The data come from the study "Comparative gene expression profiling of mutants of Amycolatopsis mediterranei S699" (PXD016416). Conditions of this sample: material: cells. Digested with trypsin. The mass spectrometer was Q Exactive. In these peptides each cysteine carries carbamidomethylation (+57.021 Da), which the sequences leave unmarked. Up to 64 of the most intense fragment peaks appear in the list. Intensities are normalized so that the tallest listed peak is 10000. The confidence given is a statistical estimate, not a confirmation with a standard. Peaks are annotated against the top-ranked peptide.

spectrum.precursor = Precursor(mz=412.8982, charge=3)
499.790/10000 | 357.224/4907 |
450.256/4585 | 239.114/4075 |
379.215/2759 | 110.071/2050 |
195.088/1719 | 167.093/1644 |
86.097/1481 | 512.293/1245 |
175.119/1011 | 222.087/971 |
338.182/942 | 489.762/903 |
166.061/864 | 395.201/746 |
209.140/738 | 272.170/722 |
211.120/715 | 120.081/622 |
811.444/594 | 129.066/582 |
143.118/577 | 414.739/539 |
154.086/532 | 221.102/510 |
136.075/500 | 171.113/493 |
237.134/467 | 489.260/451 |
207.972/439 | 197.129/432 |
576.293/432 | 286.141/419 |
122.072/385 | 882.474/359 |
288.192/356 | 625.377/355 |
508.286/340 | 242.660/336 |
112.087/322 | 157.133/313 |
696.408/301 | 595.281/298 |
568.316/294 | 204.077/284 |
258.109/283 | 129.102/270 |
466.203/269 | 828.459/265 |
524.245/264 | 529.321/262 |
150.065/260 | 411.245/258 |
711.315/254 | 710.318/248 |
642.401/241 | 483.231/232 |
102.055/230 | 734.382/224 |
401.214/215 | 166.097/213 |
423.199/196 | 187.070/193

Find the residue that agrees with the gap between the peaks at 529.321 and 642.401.
Gap: 113.080 | Match: leucine or isoleucine (L/I) | Residue mass: 113.084

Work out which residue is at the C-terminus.
Arginine [R].

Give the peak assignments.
{"y1": 175.119, "y2": 272.170, "y4": 529.321, "y5": 642.401, "y6++": 357.224, "y7": 828.459, "y7++": 414.739, "y8++": 450.256, "y9++": 499.790, "y10++": 568.316, "y10+++": 379.215, "b2": 239.114, "b3": 338.182, "b5": 524.245, "b6": 595.281, "y3-NH3": 411.245, "y4-NH3": 512.293, "y5-NH3": 625.377, "y6-NH3": 696.408, "y7-NH3": 811.444, "y8-NH3": 882.474, "b2-H2O": 221.102, "a2": 211.120, "int VA-CO": 143.118, "int VA": 171.113, "int AD": 187.070, "int HV-CO": 209.140, "int HV": 237.134, "int ADA": 258.109, "int VAD": 286.141, "int HVAD": 423.199, "Imm-L/I": 86.097, "Imm-H": 110.071, "Imm-R-NH3": 112.087}

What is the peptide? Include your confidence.
THVADALTRPR
Assignment confidence: 99%
Alternative assignments: none